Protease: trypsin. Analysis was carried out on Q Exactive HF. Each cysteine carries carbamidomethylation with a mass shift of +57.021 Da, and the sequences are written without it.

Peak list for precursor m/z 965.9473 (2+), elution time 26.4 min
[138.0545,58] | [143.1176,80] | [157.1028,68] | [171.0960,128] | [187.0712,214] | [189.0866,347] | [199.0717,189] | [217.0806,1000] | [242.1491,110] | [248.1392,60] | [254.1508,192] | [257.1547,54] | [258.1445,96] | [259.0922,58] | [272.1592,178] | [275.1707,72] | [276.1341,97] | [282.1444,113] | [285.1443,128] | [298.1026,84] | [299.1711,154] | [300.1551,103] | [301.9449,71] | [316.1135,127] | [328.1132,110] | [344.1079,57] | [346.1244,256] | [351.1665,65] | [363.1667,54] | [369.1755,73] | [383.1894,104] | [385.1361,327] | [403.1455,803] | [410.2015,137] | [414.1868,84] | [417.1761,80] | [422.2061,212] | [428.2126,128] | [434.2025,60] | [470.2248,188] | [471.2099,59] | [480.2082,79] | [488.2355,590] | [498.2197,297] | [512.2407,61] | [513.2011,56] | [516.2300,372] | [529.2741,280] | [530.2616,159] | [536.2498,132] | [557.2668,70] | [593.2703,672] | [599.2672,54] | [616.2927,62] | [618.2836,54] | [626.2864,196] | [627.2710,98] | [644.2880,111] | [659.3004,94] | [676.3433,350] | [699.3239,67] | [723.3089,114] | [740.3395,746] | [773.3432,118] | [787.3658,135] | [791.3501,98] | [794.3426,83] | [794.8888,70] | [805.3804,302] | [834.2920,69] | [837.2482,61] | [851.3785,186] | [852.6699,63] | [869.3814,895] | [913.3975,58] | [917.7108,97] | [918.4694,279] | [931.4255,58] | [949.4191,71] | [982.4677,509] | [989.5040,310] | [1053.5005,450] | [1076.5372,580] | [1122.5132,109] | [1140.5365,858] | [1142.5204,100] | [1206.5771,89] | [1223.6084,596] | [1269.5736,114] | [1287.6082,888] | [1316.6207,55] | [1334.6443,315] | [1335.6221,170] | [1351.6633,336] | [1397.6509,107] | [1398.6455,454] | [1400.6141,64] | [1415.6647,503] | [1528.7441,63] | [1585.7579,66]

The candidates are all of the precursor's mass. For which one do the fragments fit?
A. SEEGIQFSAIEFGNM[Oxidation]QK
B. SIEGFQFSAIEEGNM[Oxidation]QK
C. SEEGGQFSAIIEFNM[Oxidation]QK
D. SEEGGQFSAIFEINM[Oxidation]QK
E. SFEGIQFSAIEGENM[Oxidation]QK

The peptide is SEEGIQFSAIEFGNM[Oxidation]QK (A).

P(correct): 99%
Assigned peaks: y2+ +QK (275.1707), y3+ +M[Oxidation] (422.2061), y4+ +N (536.2498), y5+ +G (593.2703), y6+ +F (740.3395), y7+ +E (869.3814), y8+ +I (982.4677), y9+ +A (1053.5005), y10+ +S (1140.5365), y11+ +F (1287.6082), y12+ +Q (1415.6647), y13+ +I (1528.7441), y14+ +G (1585.7579), b2+ +SE (217.0806), b3+ +E (346.1244), b4+ +G (403.1455), b5+ +I (516.2300), b6+ +Q (644.2880), b7+ +F (791.3501), b9+ +SA (949.4191), y2-NH3+ (258.1445), y5-CH4SO+ (529.2741), y6-CH4SO+ (676.3433), y6-NH3+ (723.3089), y7-CH4SO+ (805.3804), y7-H2O+ (851.3785), y8-CH4SO+ (918.4694), y9-CH4SO+ (989.5040), y10-CH4SO+ (1076.5372), y10-H2O+ (1122.5132), y11-CH4SO+ (1223.6084), y12-CH4SO+ (1351.6633), y12-H2O+ (1397.6509), y12-NH3+ (1398.6455), y12-H2O++ (699.3239), b2-H2O+ (199.0717), b3-H2O+ (328.1132), b4-H2O+ (385.1361), b5-H2O+ (498.2197), b7-H2O+ (773.3432), a2+ (189.0866), a5+ (488.2355), a6+ (616.2927), int(EG) (187.0712), int(IQ) (242.1491), int(QF-CO) (248.1392), int(SAI-H2O) (254.1508), int(EE) (259.0922), int(SAI) (272.1592), int(QF) (276.1341), int(EGI-H2O) (282.1444), int(EEG-H2O) (298.1026), int(GIQ) (299.1711), int(EGI) (300.1551), int(EEG) (316.1135), int(QFS) (363.1667), int(EGIQ) (428.2126), int(QFSA) (434.2025)